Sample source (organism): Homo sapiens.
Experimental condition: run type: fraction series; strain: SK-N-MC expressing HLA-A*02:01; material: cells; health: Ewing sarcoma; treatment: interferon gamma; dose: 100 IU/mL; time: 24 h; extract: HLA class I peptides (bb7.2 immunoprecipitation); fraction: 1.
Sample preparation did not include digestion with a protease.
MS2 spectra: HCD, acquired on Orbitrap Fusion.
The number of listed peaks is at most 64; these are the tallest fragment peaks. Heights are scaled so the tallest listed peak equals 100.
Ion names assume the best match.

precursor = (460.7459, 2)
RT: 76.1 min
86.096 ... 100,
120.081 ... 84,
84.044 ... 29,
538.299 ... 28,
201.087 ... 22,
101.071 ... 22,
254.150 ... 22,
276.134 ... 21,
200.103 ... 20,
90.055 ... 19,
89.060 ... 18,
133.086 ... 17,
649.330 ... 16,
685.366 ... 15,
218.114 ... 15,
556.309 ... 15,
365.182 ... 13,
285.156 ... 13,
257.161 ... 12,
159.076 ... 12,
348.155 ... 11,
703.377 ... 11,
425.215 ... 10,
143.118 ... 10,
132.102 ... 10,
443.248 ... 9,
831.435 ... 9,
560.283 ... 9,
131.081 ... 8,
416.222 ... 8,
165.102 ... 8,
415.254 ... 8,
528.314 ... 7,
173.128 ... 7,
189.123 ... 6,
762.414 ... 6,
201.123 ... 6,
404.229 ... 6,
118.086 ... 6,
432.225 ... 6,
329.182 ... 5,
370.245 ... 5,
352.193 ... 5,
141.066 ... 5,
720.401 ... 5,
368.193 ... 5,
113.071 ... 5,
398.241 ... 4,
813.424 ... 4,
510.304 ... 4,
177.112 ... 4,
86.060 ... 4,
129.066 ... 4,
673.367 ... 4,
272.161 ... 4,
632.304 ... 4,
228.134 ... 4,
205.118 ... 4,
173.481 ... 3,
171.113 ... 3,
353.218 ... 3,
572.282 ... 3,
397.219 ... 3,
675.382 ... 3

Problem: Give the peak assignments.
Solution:
mz,ion
90.055,y1
218.114,y2
365.182,y3
649.330,y7
762.414,y8
159.076,b2
272.161,b3
329.182,b4
556.309,b7
703.377,b8
831.435,b9
200.103,y2-H2O
201.087,y2-NH3
348.155,y3-NH3
632.304,y7-NH3
141.066,b2-H2O
254.150,b3-H2O
368.193,b5-H2O
425.215,b6-H2O
538.299,b7-H2O
685.366,b8-H2O
813.424,b9-H2O
131.081,a2
528.314,a7
675.382,a8
143.118,internal-IG-CO
171.113,internal-IG
228.134,internal-IGG
276.134,internal-FQ
285.156,internal-IGGG
84.044,imm(Q-NH3)
86.096,imm(L/I)
101.071,imm(Q)
120.081,imm(F)

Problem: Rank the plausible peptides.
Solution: {"GTIGGGIFQA": "almost certain, 99%"}